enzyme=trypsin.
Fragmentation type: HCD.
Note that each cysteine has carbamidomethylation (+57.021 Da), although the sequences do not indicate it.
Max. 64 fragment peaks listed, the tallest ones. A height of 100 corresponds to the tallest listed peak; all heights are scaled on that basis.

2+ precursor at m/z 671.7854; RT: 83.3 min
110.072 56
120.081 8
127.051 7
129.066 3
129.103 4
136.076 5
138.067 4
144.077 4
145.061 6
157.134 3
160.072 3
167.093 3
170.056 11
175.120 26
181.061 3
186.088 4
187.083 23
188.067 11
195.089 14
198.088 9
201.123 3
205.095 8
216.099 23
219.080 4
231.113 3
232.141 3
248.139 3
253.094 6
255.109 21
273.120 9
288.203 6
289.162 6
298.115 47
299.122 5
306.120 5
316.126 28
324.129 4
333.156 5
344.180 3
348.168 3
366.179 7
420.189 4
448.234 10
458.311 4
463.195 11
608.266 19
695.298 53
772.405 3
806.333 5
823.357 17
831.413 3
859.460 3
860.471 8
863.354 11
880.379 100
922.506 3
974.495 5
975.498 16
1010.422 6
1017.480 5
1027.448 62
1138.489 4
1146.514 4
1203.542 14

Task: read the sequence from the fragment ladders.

The neutral mass of the precursor (m/z 671.7854, 2+) is 1341.556 Da.

We read the y series from the C-terminus, starting from water plus a proton (19.018):
y1 175.120: +156.102 = R
y2 288.203: +113.083 = L/I
y3 448.234: +160.031 = C(+57.02)
y4 608.266: +160.032 = C(+57.02)
y5 695.298: +87.032 = S
y6 823.357: +128.059 = Q
y7 880.379: +57.022 = G
y8 1027.448: +147.069 = F
Delta mass, final y ion to intact peptide (MH+): 315.12 = a gap, perhaps E + W

For the b series, read from the N-terminus and start from a proton (1.007):
b? 188.067: +187.060 = a stretch of undetermined residues
b? 316.126: +128.059 = Q
b? 463.195: +147.069 = F

Sequence with mass gaps: {187.060}QFGQSCCLR. Mass does not tell L from I, so L stands for either.

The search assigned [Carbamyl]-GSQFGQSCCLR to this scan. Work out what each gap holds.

- [Carbamyl]-GS: calculated 187.059, observed 187.060
Whole peptide: calculated 1341.555 Da, measured 1341.556.

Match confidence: very high
Ion assignments: 120.081 immonium F | 160.072 a2 | 170.056 b2-H2O | 175.120 y1 | 186.088 int(GQ) | 188.067 b2 | 198.088 int(SQ-H2O) | 216.099 int(SQ) | 255.109 int(GQS-H2O) | 273.120 int(GQS) | 288.203 y2 | 298.115 b3-H2O | 316.126 b3 | 333.156 int(QFG) | 420.189 int(SQFG) | 448.234 y3 | 463.195 b4 | 608.266 y4 | 695.298 y5 | 806.333 y6-NH3 | 823.357 y6 | 863.354 y7-NH3 | 880.379 y7 | 1010.422 y8-NH3 | 1027.448 y8 | 1138.489 y9-NH3